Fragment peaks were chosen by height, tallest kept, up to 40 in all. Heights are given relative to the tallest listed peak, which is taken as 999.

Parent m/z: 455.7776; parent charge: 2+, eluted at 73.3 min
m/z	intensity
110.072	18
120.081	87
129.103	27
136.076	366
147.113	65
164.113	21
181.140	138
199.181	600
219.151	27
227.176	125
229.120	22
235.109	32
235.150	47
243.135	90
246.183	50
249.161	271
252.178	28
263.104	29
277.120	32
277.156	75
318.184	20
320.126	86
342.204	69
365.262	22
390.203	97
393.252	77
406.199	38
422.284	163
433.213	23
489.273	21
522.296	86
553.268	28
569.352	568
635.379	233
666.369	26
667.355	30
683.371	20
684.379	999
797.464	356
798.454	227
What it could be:
1. ILDFGLAR(+6) 90%
Elemental formula: C36[13C]6H69N11O11
Theoretical neutral mass: 909.5379 Da
Bond coverage: 7 of 7
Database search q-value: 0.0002
Order not shown by the fragments: none
Peak assignments:
  120.081 immonium F
  164.113 y1-NH3
  181.140 y1
  199.181 a2
  227.176 b2
  229.120 int. LD
  235.109 int. DF-CO
  235.150 y2-NH3
  252.178 y2
  263.104 int. DF
  318.184 int. FGL
  320.126 int. DFG
  342.204 b3
  365.262 y3
  422.284 y4
  433.213 int. LDFG
  489.273 b4
  569.352 y5
  666.369 y6-H2O
  667.355 y6-NH3
  684.379 y6
  797.464 y7

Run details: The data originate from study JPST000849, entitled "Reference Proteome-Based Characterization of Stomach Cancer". Sample from Homo sapiens. Conditions of this sample: strain: SNU-16; material: cells; health: stomach cancer; fraction: fraction 6. Proteolysis was carried out with trypsin. Acquisition details: instrument Q Exactive, fragmentation HCD.